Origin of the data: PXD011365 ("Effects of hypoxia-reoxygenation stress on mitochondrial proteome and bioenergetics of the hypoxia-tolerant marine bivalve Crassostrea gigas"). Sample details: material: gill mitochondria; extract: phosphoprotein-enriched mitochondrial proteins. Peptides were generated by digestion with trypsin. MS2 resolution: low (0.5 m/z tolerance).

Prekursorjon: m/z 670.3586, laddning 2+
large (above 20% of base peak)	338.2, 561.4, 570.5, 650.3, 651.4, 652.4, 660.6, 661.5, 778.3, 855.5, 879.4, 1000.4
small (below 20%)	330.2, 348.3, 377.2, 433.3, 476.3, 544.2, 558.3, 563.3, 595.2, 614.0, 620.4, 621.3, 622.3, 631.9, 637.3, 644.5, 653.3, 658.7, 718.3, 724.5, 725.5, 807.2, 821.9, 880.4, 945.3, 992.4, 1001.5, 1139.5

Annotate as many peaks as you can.
330.2 = b3-H2O+; 348.3 = b3+; 377.2 = y3+; 433.3 = a4+; 476.3 = y4+; 544.2 = b5-H2O+; 561.4 = y10-H2O++; 563.3 = y5+; 570.5 = y10++; 614.0 = y11++; 650.3 = y6+; 661.5 = parent-H2O++; 778.3 = y7+; 879.4 = y8+; 880.4 = y8+ isotope; 992.4 = y9+; 1139.5 = y10+

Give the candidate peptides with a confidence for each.
1) LSFLTQSSVTEK (99%)

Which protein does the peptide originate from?
C2 domain-containing protein (A0A8W8J0S9), residues 1218 to 1229; number of other genes with the same peptide: 4.